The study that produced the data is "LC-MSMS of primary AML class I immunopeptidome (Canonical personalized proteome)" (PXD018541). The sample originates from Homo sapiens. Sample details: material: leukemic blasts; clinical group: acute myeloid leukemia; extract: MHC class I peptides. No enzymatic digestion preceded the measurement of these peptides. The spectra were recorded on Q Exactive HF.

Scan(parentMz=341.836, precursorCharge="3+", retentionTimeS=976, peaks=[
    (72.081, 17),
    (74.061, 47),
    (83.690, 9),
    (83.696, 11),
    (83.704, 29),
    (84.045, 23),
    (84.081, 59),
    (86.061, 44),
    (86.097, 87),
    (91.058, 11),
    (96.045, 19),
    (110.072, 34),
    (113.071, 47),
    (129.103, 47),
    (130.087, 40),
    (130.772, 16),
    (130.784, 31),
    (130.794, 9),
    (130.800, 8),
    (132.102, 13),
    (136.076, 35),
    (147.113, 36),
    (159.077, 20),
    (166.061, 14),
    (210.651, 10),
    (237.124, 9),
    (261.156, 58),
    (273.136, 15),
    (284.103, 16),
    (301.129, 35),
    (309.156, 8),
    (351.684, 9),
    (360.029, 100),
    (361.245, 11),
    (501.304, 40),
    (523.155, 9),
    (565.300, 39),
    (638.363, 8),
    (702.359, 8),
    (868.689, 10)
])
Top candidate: GTYHGM(ox)TLK - 0.99
Modified residues: oxidation on M6 | Elemental formula: C44H70N12O14S | Bond coverage: 5 of 8 | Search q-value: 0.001 | Protein match: Parafibromin (CDC73, Q6P1J9) | Position in protein: 313-321 | Species: Homo sapiens | Order not shown by the fragments: G1-T2, G5-M6, T7-L8
Peak assignments: 86.097: imm. L/I | 84.081: imm. K-NH3 | 129.103: y1-H2O | 74.061: y1^2+ | 501.304: y5-CH4SO | 130.087: y1-NH3 | 565.300: y5 | 147.113: y1 | 136.076: imm. Y | 110.072: imm. H | 159.077: b2 | 361.245: y3 | 351.684: y6^2+ | 702.359: y6 | 638.363: y6-CH4SO